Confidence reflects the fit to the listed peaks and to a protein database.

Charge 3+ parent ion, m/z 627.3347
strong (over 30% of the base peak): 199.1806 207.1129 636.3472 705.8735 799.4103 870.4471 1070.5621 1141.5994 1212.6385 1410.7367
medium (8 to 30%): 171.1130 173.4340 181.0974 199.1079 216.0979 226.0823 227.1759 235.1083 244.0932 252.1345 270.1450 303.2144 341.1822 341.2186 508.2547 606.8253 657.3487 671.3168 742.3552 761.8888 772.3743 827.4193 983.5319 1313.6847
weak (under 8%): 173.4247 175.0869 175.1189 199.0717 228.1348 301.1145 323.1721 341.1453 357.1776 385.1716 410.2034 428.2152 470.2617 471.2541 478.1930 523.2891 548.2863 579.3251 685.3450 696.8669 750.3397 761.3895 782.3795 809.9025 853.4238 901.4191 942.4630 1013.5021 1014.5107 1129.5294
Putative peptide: IINEPTAASLAYGFERK
Estimated probability: 99%
Modified residues: none | Molecular formula: C85H134N22O26 | Calculated mass: 1878.9840 Da | Bond coverage: 13 of 16 | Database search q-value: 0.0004 | Precursor neutral mass: 1878.982 Da
Peak identities:
m/z 171.1130: internal PT-CO
m/z 181.0974: internal PT-H2O
m/z 199.1079: internal PT
m/z 199.1806: a2+
m/z 207.1129: internal AY-CO
m/z 216.0979: internal NE-CO
m/z 226.0823: internal NE-H2O
m/z 227.1759: b2+
m/z 228.1348: internal IN
m/z 235.1083: internal AY
m/z 244.0932: internal NE
m/z 252.1345: internal PTA-H2O
m/z 270.1450: internal PTA
m/z 303.2144: y2+
m/z 341.1453: internal NEP
m/z 341.1822: internal PTAA
m/z 341.2186: b3+
m/z 357.1776: internal INE
m/z 428.2152: internal PTAAS
m/z 470.2617: b4+
m/z 579.3251: y4+
m/z 606.8253: y11++
m/z 636.3472: y5+
m/z 657.3487: y12++
m/z 696.8669: y13-H2O++
m/z 705.8735: y13++
m/z 761.3895: y14-H2O++
m/z 761.8888: y14-NH3++
m/z 782.3795: y6-NH3+
m/z 799.4103: y6+
m/z 827.4193: y15++
m/z 853.4238: y7-NH3+
m/z 870.4471: y7+
m/z 983.5319: y8+
m/z 1070.5621: y9+
m/z 1141.5994: y10+
m/z 1212.6385: y11+
m/z 1313.6847: y12+
m/z 1410.7367: y13+

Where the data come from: Protein cleavage by trypsin. Measured on Orbitrap Fusion (HCD).